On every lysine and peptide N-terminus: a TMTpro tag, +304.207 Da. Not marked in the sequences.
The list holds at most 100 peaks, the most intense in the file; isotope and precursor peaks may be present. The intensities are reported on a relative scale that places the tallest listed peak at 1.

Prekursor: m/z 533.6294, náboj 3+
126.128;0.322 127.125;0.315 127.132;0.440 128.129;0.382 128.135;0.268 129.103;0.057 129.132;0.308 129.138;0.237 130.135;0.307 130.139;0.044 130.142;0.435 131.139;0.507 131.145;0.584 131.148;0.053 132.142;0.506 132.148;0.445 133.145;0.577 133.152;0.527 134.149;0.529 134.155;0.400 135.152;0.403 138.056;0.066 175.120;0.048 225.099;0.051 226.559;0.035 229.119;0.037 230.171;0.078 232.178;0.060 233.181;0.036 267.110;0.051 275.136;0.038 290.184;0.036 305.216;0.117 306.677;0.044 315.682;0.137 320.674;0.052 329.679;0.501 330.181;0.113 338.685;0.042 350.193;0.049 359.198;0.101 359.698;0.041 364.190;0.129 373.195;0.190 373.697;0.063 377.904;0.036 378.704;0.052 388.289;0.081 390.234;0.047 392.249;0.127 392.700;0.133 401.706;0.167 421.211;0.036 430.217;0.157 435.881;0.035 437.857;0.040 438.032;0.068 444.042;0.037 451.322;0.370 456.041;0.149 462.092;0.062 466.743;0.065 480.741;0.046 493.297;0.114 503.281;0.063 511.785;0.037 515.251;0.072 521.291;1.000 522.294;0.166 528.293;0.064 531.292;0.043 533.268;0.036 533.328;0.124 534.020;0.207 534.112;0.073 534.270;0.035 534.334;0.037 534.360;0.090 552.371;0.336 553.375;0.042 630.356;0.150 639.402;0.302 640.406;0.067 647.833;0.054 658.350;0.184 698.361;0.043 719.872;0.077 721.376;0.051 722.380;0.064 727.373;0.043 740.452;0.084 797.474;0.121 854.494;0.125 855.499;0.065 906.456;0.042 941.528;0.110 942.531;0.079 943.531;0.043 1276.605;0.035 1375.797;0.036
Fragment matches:
ion	m/z
y1+	451.322
y2+	552.371
y3+	639.402
y4+	740.452
y5+	797.474
y6+	854.494
y7+	941.528
b1+	392.249
b2+	521.291
b3+	658.350
b3++	329.679
b4++	373.195
b5++	401.706
b6++	430.217
b7++	480.741
y2-H2O+	534.360
y5-H2O++	390.234
b2-H2O+	503.281
b3-H2O++	320.674
b4-H2O+	727.373
b4-H2O++	364.190
b5-H2O++	392.700
b6-H2O++	421.211
b8-H2O++	515.251
a2+	493.297
a3+	630.356
int. HS	225.099
int. EH	267.110
whole tag	305.216
tag reporter	126.128
tag reporter	127.125
tag reporter	127.132
tag reporter	128.129
tag reporter	128.135
tag reporter	129.132
tag reporter	129.138
tag reporter	130.135
tag reporter	130.139
tag reporter	130.142
tag reporter	131.139
tag reporter	131.145
tag reporter	131.148
tag reporter	132.142
tag reporter	132.148
tag reporter	133.145
tag reporter	133.152
tag reporter	134.149
tag reporter	134.155
tag reporter	135.152
b3++ M+1	330.181
b4++ M+1	373.697
b2+ M+1	522.294
y2+ M+1	553.375
y3+ M+1	640.406
y6+ M+1	855.499
y7+ M+1	942.531
y7+ M+2	943.531
Top hit: SEHSGGTSTK 99%
Monoisotopic mass: 1597.8557 Da; Precursor mass error: +6.7 ppm; Share of listed intensity explained: 84%; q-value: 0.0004; Source protein: Protein kinase C binding protein 1 (Zmynd8, Q80Y82); Position in protein: 1229-1238

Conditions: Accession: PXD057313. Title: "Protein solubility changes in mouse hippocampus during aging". The sample originates from Mus musculus. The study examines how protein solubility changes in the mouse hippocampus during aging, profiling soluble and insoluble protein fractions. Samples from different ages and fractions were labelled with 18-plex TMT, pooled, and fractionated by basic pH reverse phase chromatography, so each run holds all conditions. Experimental condition: run type: fraction series; material: hippocampus; fraction: 34. The digesting enzyme was trypsin. Instrument = Orbitrap Exploris 480; fragmentation = HCD.